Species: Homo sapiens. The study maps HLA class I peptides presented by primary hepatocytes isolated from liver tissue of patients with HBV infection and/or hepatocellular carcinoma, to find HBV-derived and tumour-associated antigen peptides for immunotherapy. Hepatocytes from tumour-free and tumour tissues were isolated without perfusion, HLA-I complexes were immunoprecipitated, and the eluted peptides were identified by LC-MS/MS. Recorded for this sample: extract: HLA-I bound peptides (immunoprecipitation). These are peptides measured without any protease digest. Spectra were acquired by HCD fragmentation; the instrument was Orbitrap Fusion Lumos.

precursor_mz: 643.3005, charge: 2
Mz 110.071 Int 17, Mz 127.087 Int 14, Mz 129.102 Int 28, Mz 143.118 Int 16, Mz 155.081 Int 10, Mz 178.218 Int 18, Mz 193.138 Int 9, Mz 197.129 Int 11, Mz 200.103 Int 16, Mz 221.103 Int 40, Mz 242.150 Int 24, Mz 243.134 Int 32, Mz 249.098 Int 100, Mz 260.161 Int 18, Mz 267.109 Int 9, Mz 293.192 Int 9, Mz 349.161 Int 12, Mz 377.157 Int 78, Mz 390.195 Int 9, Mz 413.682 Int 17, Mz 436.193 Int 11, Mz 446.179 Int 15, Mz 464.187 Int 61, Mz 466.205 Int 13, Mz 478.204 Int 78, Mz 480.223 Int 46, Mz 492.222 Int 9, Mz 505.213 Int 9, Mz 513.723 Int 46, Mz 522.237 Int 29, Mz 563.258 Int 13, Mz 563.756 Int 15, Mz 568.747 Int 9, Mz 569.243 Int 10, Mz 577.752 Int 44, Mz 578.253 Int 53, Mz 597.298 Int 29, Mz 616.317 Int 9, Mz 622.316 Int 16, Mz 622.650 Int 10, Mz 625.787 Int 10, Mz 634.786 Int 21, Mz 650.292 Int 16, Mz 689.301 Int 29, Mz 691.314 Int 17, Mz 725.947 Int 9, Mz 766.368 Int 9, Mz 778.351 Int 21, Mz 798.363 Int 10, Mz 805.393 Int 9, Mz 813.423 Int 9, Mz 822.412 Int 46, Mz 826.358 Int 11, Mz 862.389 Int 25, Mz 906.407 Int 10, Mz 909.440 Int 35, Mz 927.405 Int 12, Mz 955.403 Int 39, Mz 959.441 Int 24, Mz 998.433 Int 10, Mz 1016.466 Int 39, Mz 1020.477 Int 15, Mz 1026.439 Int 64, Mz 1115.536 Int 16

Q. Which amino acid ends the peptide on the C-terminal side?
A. L/I, that is, leucine or isoleucine.

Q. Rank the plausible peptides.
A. [-17.0265]-QHQSPQHEAQL
Assignment confidence: 0.99

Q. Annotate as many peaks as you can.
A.
* 260.161 = y2
* 597.298 = y5
* 822.412 = y7
* 909.440 = y8
* 249.098 = b2
* 377.157 = b3
* 464.187 = b4
* 689.301 = b6
* 826.358 = b7
* 413.682 = b7(2+)
* 955.403 = b8
* 478.204 = b8(2+)
* 1026.439 = b9
* 513.723 = b9(2+)
* 577.752 = b10(2+)
* 242.150 = y2-H2O
* 243.134 = y2-NH3
* 1020.477 = y9-NH3
* 446.179 = b4-H2O
* 505.213 = b9-NH3(2+)
* 568.747 = b10-H2O(2+)
* 569.243 = b10-NH3(2+)
* 221.103 = a2
* 349.161 = a3
* 436.193 = a4
* 798.363 = a7
* 927.405 = a8
* 634.786 = p-NH3(2+)
* 200.103 = AQ internal
* 267.109 = HE internal
* 466.205 = QHEA internal
* 492.222 = PQHE internal
* 563.258 = PQHEA internal
* 691.314 = PQHEAQ internal
* 110.071 = H immonium
* 578.253 = b10(2+) isotope

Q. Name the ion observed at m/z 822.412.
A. The ion observed at m/z 822.412 is y7. It represents the last 7 residues (PQHEAQL), charge 1+.